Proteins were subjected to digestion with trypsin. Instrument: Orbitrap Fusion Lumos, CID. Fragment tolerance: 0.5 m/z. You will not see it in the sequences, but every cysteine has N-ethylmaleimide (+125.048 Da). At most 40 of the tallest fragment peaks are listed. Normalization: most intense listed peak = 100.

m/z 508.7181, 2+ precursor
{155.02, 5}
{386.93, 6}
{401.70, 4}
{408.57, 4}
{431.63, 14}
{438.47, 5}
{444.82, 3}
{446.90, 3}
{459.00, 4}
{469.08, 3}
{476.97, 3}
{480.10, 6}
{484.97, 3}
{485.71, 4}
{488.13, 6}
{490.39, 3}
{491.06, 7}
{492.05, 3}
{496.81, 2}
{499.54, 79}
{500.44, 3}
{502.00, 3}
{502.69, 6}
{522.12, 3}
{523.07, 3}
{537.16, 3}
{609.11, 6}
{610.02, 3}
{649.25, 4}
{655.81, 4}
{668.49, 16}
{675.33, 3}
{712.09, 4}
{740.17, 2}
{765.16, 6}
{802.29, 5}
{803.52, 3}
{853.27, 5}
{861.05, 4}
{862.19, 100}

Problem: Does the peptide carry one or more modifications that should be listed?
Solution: No, none.

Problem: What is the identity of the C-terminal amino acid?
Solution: H (histidine).

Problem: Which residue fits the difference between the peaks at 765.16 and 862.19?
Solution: The step is 97.03; proline (P) has residue mass 97.05 and matches it.

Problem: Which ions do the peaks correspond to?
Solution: 537.16 = y4, 765.16 = y5, 862.19 = y6, 431.63 = y6(2+), 155.02 = b2, 480.10 = b4, 499.54 = p-H2O(2+)

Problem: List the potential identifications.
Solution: GPPCYFAH
ID confidence: 0.95
Competing matches: nothing close

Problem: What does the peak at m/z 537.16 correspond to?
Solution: The annotation at m/z 537.16 is y4, which stands for the last 4 residues (YFAH), charge 1+.